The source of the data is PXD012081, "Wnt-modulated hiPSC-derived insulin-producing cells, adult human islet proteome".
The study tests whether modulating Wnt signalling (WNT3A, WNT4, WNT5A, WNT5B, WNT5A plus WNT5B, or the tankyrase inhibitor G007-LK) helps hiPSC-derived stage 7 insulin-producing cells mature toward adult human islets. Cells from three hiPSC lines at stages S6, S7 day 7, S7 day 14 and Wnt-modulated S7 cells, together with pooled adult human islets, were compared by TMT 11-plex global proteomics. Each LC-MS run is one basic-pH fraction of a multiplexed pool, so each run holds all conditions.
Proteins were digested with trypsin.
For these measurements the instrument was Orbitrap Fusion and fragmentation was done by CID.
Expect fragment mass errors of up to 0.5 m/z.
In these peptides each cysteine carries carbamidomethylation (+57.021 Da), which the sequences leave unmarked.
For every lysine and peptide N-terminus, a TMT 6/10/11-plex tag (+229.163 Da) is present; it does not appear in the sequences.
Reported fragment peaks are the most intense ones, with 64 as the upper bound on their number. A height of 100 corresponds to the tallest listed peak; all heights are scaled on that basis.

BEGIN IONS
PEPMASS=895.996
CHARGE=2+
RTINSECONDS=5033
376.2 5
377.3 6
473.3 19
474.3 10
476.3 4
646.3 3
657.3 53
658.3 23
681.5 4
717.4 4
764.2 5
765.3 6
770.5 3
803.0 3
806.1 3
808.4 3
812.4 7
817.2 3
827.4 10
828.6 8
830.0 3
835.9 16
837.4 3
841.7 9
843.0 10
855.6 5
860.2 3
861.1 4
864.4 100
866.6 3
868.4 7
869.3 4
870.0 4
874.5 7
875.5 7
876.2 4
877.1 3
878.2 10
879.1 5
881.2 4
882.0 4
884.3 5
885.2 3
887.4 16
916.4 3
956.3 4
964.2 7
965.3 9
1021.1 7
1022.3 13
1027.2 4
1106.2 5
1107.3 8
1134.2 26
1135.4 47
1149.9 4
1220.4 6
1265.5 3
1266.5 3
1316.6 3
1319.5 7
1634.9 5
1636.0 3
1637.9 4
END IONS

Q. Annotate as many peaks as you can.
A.
376.2	y1
377.3	b1
473.3	y2
476.3	b2
657.3	y4
658.3	y4 isotope
764.2	b4
770.5	y5
827.4	y6
956.3	y7
1134.2	b8

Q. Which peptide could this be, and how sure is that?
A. FVCQAEGIPSPK 0.99